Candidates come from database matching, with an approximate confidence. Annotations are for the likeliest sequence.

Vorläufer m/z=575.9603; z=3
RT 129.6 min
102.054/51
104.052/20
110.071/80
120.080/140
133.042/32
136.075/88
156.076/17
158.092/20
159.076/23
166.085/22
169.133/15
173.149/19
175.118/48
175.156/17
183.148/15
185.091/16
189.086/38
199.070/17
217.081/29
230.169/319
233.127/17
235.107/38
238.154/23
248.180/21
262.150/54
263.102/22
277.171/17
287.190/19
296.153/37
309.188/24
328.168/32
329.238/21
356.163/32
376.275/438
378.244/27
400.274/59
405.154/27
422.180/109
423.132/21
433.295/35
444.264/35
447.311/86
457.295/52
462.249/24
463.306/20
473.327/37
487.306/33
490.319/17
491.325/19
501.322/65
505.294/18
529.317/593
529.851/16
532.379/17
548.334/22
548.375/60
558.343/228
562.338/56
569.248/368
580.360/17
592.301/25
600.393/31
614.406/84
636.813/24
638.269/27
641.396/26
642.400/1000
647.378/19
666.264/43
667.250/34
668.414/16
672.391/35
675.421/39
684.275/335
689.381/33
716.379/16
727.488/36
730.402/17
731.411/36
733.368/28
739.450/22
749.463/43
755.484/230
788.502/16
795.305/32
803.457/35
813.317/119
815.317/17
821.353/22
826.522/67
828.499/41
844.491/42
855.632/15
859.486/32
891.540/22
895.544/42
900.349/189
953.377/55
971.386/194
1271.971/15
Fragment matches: b(4) = 642.400 | b(3) = 529.317 | y(4) = 569.248 | y(5) = 684.275 | tag ion = 230.169 | b(5) = 755.484 | y(8) = 971.386 | y(7) = 900.349 | immonium F = 120.080 | y(6) = 813.317 | y(3) = 422.180 | a(4) = 614.406 | b(6) = 826.522 | a(3) = 501.322 | b(2) = 400.274 | y(8)-H2O = 953.377 | y(2) = 262.150 | immonium E = 102.054 | y(1) = 175.118 | y(5)-H2O = 666.264 | b(7)-H2O = 895.544 | int SE-CO = 189.086 | int N[Deamidated]F-CO = 235.107 | a(5) = 727.488 | y(5)-NH3 = 667.250 | y(6)-H2O = 795.305 | immonium C(cam) = 133.042 | int SE = 217.081 | y(3)-NH3 = 405.154 | int AS = 159.076 | int N[Deamidated]F = 263.102 | int N[Deamidated]FC[Carbamidomethyl] = 423.132 | y(1)-NH3 = 158.092 | b(1) = 287.190 | int SE-H2O = 199.070
Likeliest peptide: [TMT6plex]-GLELIASEN[Deamidated]FC[Carbamidomethyl]SR
Certainty: firm
Calculated mass: 1724.8606 Da; Explained intensity: 65%; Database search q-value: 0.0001; Protein: Serine hydroxymethyltransferase (SHMT2, A0ABI7YGU1); Neutral mass: 1724.859 Da; Order not shown by the fragments: none

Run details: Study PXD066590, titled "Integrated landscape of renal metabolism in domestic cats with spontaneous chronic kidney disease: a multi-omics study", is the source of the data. The biological source of the sample is Felis catus. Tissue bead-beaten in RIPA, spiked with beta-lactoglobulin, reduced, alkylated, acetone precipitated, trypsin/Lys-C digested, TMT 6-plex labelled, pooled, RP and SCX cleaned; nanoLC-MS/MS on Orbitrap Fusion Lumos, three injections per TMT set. Sample details: material: kidney cortex. Cleaved with trypsin. Instrument | Orbitrap Fusion Lumos.